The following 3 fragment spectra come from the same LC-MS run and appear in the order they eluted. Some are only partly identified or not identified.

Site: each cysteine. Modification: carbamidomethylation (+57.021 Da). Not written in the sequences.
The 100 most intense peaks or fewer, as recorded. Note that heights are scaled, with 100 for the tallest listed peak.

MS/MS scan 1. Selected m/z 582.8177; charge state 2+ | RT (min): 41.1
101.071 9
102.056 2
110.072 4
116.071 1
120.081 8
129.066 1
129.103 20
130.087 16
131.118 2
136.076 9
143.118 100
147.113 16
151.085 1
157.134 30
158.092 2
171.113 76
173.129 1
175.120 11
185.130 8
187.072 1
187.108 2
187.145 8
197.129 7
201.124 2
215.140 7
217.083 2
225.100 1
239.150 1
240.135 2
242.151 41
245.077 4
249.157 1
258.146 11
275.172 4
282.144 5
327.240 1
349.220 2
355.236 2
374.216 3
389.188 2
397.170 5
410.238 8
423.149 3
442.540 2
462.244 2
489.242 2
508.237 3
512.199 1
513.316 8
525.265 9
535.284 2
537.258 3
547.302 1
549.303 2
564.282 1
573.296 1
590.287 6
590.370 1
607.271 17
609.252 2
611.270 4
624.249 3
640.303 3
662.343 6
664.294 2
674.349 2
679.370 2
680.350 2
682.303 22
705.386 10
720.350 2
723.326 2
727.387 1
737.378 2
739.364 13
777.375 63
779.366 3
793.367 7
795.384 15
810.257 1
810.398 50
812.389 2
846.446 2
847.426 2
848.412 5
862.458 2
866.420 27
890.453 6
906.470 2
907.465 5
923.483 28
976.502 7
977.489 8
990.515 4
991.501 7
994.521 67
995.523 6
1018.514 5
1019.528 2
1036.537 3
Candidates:
  AVAIAVDDIQK with a sodium ion in place of a proton (+21.982 Da); the site is not settled: 0.90
Fragment annotation: 147.113 is y1, 275.172 is y2, 525.265 is y4, 640.303 is y5, 739.364 is y6, 810.398 is y7, 923.483 is y8, 462.244 is y8++, 994.521 is y9, 547.302 is y10++, 171.113 is b2, 242.151 is b3, 355.236 is b4, 777.375 is b8, 890.453 is b9, 1018.514 is b10, 129.103 is y1-H2O, 130.087 is y1-NH3, 258.146 is y2-NH3, 508.237 is y4-NH3, 793.367 is y7-NH3, 976.502 is y9-H2O, 977.489 is y9-NH3, 143.118 is a2, 327.240 is a4, 157.134 is AI-CO internal, 185.130 is AI internal, 423.149 is AVDD(+21.98) internal, 101.071 is imm Q, 995.523 is y9 iso1

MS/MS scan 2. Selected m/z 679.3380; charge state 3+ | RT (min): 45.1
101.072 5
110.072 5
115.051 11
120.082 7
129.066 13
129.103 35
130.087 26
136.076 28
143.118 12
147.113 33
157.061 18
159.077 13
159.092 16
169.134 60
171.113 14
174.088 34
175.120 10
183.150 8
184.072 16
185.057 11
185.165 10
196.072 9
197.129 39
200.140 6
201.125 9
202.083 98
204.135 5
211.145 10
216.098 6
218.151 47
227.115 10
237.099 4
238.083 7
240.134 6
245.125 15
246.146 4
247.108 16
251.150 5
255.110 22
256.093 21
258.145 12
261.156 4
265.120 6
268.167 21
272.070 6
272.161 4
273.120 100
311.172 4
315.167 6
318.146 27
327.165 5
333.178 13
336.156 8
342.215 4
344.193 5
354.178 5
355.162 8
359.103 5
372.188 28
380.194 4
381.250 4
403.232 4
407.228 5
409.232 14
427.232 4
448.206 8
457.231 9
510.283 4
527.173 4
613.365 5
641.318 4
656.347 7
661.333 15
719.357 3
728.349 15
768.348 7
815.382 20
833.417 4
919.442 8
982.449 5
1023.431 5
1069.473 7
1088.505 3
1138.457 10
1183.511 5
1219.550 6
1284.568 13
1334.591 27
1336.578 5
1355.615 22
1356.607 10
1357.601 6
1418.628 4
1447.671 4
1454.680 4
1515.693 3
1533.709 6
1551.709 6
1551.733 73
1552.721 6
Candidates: no reliable match

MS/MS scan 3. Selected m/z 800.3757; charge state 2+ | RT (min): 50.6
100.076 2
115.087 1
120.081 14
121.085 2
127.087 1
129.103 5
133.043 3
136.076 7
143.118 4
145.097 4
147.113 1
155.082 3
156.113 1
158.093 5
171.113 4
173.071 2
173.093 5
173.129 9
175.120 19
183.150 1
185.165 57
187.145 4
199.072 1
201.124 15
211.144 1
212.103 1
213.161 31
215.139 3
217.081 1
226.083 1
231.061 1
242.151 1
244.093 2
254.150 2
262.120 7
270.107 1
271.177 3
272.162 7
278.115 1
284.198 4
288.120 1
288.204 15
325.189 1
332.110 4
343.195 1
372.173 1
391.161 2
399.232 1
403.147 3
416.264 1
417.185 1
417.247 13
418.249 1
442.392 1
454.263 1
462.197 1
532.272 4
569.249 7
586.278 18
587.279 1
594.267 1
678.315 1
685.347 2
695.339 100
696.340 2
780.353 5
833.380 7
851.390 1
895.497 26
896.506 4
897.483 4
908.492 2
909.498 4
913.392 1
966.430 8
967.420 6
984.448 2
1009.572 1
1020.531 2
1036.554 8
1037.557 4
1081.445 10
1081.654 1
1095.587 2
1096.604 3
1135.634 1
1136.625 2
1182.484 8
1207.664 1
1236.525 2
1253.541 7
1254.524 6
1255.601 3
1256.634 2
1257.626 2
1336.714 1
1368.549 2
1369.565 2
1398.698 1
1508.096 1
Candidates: unassigned

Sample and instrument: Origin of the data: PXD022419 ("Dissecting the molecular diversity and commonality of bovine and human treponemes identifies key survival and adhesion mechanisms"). Sample details: organism: Treponema sp. T19; material: cell pellet. Digestion was done with trypsin. Instrument for these spectra: Q Exactive.